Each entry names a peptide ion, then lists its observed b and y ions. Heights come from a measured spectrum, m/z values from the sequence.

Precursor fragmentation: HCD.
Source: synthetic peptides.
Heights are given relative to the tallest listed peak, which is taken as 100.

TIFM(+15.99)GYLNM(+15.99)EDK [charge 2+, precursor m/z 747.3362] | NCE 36
> 147.113, 18 [y1]
> 215.139, 100 [b2]
> 262.140, 31 [y2]
> 362.207, 24 [b3]
> 391.182, 18 [y3]
> 493.218, 2 [y8^2]
> 538.218, 28 [y4]
> 566.736, 4 [y9^2]
> 652.261, 48 [y5]
> 765.345, 40 [y6]
> 928.408, 15 [y7]
> 985.430, 79 [y8]
> 1132.465, 12 [y9]
> 1279.533, 7 [y10]

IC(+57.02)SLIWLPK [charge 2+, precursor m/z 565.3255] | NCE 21
> 244.166, 26 [y2]
> 274.122, 61 [b2]
> 357.250, 5 [y3]
> 361.154, 8 [b3]
> 474.238, 11 [b4]
> 508.784, 13 [y8^2]
> 543.329, 11 [y4]
> 587.322, 5 [b5]
> 656.413, 13 [y5]
> 769.497, 11 [y6]
> 773.401, 5 [b6]
> 856.529, 100 [y7]
> 886.486, 11 [b7]
> 1016.560, 24 [y8]

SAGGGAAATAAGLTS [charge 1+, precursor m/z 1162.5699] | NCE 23
> 401.178, 4 [b6]
> 448.240, 3 [y5]
> 472.215, 12 [b7]
> 519.277, 6 [y6]
> 543.252, 25 [b8]
> 620.325, 32 [y7]
> 644.300, 33 [b9]
> 691.362, 18 [y8]
> 715.337, 49 [b10]
> 762.399, 11 [y9]
> 786.374, 73 [b11]
> 833.436, 2 [y10]
> 843.396, 45 [b12]
> 890.458, 2 [y11]
> 947.479, 4 [y12]
> 956.480, 100 [b13]
> 1004.501, 16 [y13]
> 1057.527, 66 [b14]

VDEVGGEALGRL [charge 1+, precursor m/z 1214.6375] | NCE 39
> 215.103, 58 [b2]
> 288.203, 8 [y2]
> 344.145, 100 [b3]
> 345.224, 24 [y3]
> 443.214, 11 [b4]
> 458.309, 10 [y4]
> 500.235, 4 [b5]
> 529.346, 45 [y5]
> 557.257, 9 [b6]
> 658.388, 3 [y6]
> 686.299, 11 [b7]
> 715.410, 6 [y7]
> 757.336, 10 [b8]
> 772.431, 9 [y8]
> 870.420, 3 [b9]
> 871.500, 30 [y9]
> 1000.542, 77 [y10]
> 1083.543, 9 [b11]
> 1115.569, 4 [y11]

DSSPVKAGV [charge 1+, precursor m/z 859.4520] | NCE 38
> 203.066, 6 [b2]
> 246.145, 4 [y3]
> 290.098, 16 [b3]
> 374.240, 100 [y4]
> 387.151, 45 [b4]
> 473.308, 6 [y5]
> 486.219, 14 [b5]
> 570.361, 19 [y6]
> 685.352, 24 [b7]
> 742.373, 4 [b8]

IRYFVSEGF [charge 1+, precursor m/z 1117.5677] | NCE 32
> 270.192, 46 [b2]
> 433.256, 9 [b3]
> 538.251, 11 [y5]
> 580.324, 18 [b4]
> 679.393, 22 [b5]
> 895.467, 100 [b7]
> 952.489, 36 [b8]
> 1004.484, 13 [y8]

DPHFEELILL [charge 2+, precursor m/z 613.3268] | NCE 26
> 132.102, 11 [y1]
> 245.186, 56 [y2]
> 350.146, 1 [b3]
> 434.695, 10 [b7^2]
> 491.237, 9 [b8^2]
> 497.214, 2 [b4]
> 547.779, 2 [b9^2]
> 626.257, 2 [b5]
> 755.299, 9 [b6]
> 868.384, 77 [b7]
> 981.468, 100 [b8]
> 1094.552, 14 [b9]

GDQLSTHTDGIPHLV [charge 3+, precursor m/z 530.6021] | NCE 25
> 118.086, 3 [y1]
> 173.056, 27 [b2]
> 231.170, 7 [y2]
> 233.145, 2 [y4^2]
> 301.114, 34 [b3]
> 414.198, 7 [b4]
> 465.282, 35 [y4]
> 494.764, 12 [y9^2]
> 501.230, 1 [b5]
> 545.288, 15 [y10^2]
> 588.804, 100 [y11^2]
> 635.388, 5 [y6]
> 645.346, 74 [y12^2]
> 709.375, 24 [y13^2]
> 750.414, 3 [y7]
> 851.462, 4 [y8]
> 1012.433, 1 [b10]

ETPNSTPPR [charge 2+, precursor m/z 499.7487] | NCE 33
> 175.119, 9 [y1]
> 231.098, 6 [b2]
> 272.172, 21 [y2]
> 369.224, 66 [y3]
> 384.704, 100 [y7^2]
> 435.227, 4 [y8^2]
> 470.272, 17 [y4]
> 557.304, 44 [y5]
> 671.347, 46 [y6]
> 768.400, 57 [y7]

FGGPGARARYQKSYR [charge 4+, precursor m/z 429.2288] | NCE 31
> 175.119, 3 [y1]
> 205.097, 2 [b2]
> 484.932, 3 [y12^3]
> 503.939, 17 [y13^3]
> 517.270, 9 [b10^2]
> 522.946, 100 [y14^3]

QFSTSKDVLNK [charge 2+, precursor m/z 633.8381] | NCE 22
> 147.113, 25 [y1]
> 261.156, 50 [y2]
> 276.134, 50 [b2]
> 473.308, 50 [y4]
> 794.368, 25 [b7]
> 991.542, 100 [y9]
> 1006.520, 50 [b9]

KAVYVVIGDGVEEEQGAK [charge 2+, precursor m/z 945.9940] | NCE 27
> 147.113, 6 [y1]
> 200.139, 4 [b2]
> 275.171, 9 [y3]
> 299.208, 18 [b3]
> 403.230, 8 [y4]
> 462.271, 18 [b4]
> 532.273, 11 [y5]
> 561.340, 45 [b5]
> 660.408, 53 [b6]
> 661.315, 6 [y6]
> 773.492, 51 [b7]
> 790.358, 11 [y7]
> 830.513, 11 [b8]
> 837.423, 5 [b16^2]
> 881.947, 3 [y17^2]
> 889.426, 6 [y8]
> 946.448, 74 [y9]
> 1061.475, 17 [y10]
> 1101.630, 6 [b11]
> 1118.496, 100 [y11]
> 1230.673, 3 [b12]
> 1231.580, 77 [y12]
> 1330.649, 66 [y13]
> 1429.717, 26 [y14]
> 1488.758, 4 [b14]
> 1592.780, 26 [y15]
> 1616.817, 3 [b15]
> 1691.849, 8 [y16]
> 1744.875, 6 [b17]
> 1762.886, 5 [y17]

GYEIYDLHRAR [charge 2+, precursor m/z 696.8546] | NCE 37
> 175.119, 29 [y1]
> 221.092, 73 [b2]
> 246.156, 14 [y2]
> 326.704, 100 [y5^2]
> 350.135, 61 [b3]
> 384.217, 7 [y6^2]
> 402.257, 5 [y3]
> 463.219, 7 [b4]
> 465.749, 11 [y7^2]
> 522.291, 52 [y8^2]
> 539.316, 8 [y4]
> 586.812, 10 [y9^2]
> 652.400, 23 [y5]
> 668.344, 6 [y10^2]
> 741.309, 2 [b6]
> 767.427, 11 [y6]
> 930.490, 16 [y7]
> 991.452, 1 [b8]
> 1043.574, 4 [y8]
> 1147.553, 6 [b9]
> 1172.617, 3 [y9]
> 1218.590, 4 [b10]